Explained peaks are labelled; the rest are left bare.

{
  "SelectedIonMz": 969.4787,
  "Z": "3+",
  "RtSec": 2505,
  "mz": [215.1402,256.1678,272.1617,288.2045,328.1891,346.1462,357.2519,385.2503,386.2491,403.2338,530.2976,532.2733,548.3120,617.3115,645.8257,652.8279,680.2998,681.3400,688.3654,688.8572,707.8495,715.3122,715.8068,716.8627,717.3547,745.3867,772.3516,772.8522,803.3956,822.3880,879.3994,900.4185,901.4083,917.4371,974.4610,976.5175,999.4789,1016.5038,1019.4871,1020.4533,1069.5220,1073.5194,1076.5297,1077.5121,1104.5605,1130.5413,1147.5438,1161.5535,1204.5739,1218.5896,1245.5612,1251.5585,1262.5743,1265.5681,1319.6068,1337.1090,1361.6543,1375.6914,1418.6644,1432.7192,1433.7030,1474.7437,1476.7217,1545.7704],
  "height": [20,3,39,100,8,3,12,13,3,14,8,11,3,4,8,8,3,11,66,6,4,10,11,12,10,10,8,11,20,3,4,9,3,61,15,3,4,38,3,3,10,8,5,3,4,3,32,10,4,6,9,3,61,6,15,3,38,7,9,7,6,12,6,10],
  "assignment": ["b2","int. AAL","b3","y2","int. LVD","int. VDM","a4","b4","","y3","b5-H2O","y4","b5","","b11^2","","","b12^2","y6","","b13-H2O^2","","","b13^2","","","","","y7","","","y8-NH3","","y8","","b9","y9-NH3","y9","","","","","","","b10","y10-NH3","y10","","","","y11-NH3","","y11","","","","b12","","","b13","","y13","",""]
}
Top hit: TLGLYGKDQQE(cam)AALVDMVNDGVEDLR
Probability correct: 0.70
Other contenders: something unlisted (0.30)
Observed mass: 2905.414 Da

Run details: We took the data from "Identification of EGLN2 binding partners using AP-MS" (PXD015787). This sample is of Homo sapiens origin. Experimental condition: material: cell lysate GST pull-down; extract: GST affinity purification, tryptic peptides. Cleaved with trypsin. Note that the data were acquired on Q Exactive with HCD fragmentation.